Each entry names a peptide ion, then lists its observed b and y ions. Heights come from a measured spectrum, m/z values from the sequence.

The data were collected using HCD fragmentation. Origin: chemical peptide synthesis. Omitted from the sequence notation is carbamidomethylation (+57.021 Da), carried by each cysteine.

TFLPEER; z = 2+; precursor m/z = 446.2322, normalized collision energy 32
175.119 232 y1
249.123 500 b2
265.632 151 y4++
304.162 256 y2
322.174 35 y5++
362.207 12 b3
433.204 35 y3
530.257 999 y4
643.341 500 y5
790.409 35 y6

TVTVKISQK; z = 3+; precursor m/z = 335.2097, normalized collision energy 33
138.089 70 y2++
147.113 999 y1
201.123 450 b2
275.171 120 y2
302.195 130 y5++
351.729 60 y6++
362.203 859 y3
402.253 140 y7++
451.787 50 y8++
475.287 759 y4
603.382 819 y5
702.451 130 y6
729.451 110 b7
803.499 50 y7

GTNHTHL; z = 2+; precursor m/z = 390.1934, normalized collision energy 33
132.102 360 y1
159.076 400 b2
254.137 240 y4++
269.161 999 y2
311.159 310 y5++
324.646 490 b6++
361.683 280 y6++
370.208 689 y3
410.178 180 b4
507.267 390 y4
511.226 240 b5
621.310 559 y5
648.285 290 b6

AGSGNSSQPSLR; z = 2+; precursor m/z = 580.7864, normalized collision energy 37
129.066 100 b2
175.119 150 y1
216.098 70 b3
273.119 20 b4
288.203 40 y2
375.235 60 y3
387.162 30 b5
472.288 999 y4
474.194 10 b6
600.346 200 y5
687.378 490 y6
774.410 480 y7
888.453 190 y8
945.475 180 y9
1032.507 60 y10
1089.528 20 y11

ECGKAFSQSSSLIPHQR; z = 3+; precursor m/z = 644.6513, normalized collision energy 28
175.119 53 y1
220.622 13 y3++
269.148 226 y4++
290.081 40 b2
303.178 40 y2
325.690 40 y5++
440.236 53 y3
498.216 13 b9++
512.780 13 y9++
537.289 999 y4
541.732 27 b10++
585.248 53 b11++
641.790 13 b12++
650.373 160 y5
693.302 27 b6
729.378 40 y13++
763.457 80 y6
815.388 13 b15++
821.937 53 y15++
850.489 107 y7
879.417 40 b16++
908.393 27 b8
937.521 67 y8
995.425 13 b9
1024.553 67 y9
1282.573 40 b12

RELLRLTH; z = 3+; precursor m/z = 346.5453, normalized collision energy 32
129.066 20 y2++
156.077 999 y1
257.124 150 y2
286.151 410 b2
320.200 20 y5++
334.714 769 b5++
370.208 80 y3
376.742 70 y6++
391.256 80 b6++
399.235 539 b3
441.780 210 b7++
512.319 290 b4
526.310 50 y4
639.394 70 y5
752.478 60 y6
881.520 40 y7

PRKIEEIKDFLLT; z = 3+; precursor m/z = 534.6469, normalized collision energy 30
120.066 380 y1
233.150 130 y2
254.161 20 b2
312.695 20 b5++
377.216 20 b6++
382.256 10 b3
433.758 30 b7++
495.340 10 b4
497.806 50 b8++
555.319 90 b9++
624.383 40 b5
628.854 210 b10++
685.396 999 b11++
736.424 20 y6
741.938 330 b12++
753.425 50 b6
866.509 100 b7
994.604 40 b8
1109.631 20 b9

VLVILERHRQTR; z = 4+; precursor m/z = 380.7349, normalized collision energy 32
175.119 559 y1
213.160 220 b2
276.167 90 y2
280.667 40 y4++
285.167 110 y6+++
349.196 120 y5++
365.876 40 y8+++
403.571 220 y9+++
404.225 110 y3
427.247 140 y6++
436.593 999 y10+++
474.288 609 y11+++
491.768 60 y7++
548.310 210 y8++
604.852 300 y9++
654.386 80 y10++

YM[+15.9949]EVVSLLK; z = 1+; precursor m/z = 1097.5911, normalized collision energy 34
147.113 110 y1
260.197 200 y2
311.106 519 b2
373.281 220 y3
440.149 889 b3
460.313 999 y4
539.217 799 b4
559.381 490 y5
638.285 190 b5
658.450 200 y6
725.317 110 b6
787.492 130 y7
838.401 100 b7
934.528 20 y8
951.486 40 b8

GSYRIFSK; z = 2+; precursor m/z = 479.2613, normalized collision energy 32
145.061 170 b2
147.113 789 y1
234.145 749 y2
381.213 170 y3
407.235 220 y6++
450.751 260 y7++
464.225 569 b4
577.309 400 b5
650.398 130 y5
724.378 999 b6
811.410 809 b7
813.462 260 y6

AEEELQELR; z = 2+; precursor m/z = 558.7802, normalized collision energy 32
175.119 190 y1
201.087 759 b2
288.203 290 y2
329.698 50 y5++
330.130 140 b3
417.246 320 y3
459.172 90 b4
545.304 589 y4
572.256 20 b5
658.388 579 y5
787.431 529 y6
916.473 999 y7
1045.516 30 y8